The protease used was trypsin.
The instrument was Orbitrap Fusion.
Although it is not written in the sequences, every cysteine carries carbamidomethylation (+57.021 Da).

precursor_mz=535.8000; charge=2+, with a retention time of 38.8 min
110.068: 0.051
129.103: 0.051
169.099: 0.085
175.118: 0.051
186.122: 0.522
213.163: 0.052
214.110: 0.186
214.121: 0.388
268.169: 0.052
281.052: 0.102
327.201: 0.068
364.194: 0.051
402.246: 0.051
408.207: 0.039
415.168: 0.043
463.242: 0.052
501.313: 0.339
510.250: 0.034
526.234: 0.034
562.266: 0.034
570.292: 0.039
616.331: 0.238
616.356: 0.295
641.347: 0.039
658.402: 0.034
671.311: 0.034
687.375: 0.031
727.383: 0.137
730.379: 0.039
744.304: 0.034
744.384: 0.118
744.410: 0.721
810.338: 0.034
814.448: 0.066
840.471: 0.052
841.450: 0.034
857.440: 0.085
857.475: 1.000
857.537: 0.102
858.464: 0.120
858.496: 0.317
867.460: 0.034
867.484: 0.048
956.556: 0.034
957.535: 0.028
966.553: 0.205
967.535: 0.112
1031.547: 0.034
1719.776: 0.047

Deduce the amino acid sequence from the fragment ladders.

The precursor ion (m/z 535.8000, charge 2+) has a neutral mass of 1069.585 Da.

From the C-terminus, the y series, with water plus one proton (19.018) as its origin:
y1 175.118: +156.100 = R
y3 402.246: +227.128 = possibly A + R, or L/I + N, or Q + V (order not shown)
y4 501.313: +99.067 = V
y5 616.331: +115.018 = D
y7 857.475: +241.144 = possibly L/I + Q (order not shown)
y8 956.556: +99.081 = V
From the last y ion up to MH+: 114.04 = N

Take a proton (1.007) as the start and read the b series from the N-terminus:
b2 214.121: +213.114 = possibly G + R, or N + V (order not shown)
b3 327.201: +113.080 = L/I
b5 570.292: +243.091 = possibly D + Q, or E + N, or G + W (order not shown)

Given the precursor mass, the b ion at 327.201 and the y ion at 616.331 break bonds that are 128.07 apart: Q

Partial sequence: NVLQDV[227.128 Da]R. I and L are not distinguished.

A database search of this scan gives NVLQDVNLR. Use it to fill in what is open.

NL accounts for the 227.128 gap (calc. 227.127).
Its calculated mass is 1069.588 Da, and the precursor gives 1069.585.

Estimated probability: 99%
Fragment matches: 175.118: y1 | 186.122: a2 | 214.121: b2 | 327.201: b3 | 364.194: y6-NH3^2+ | 402.246: y3 | 501.313: y4 | 570.292: b5 | 616.331: y5 | 727.383: y6-NH3 | 744.410: y6 | 840.471: y7-NH3 | 857.475: y7 | 956.556: y8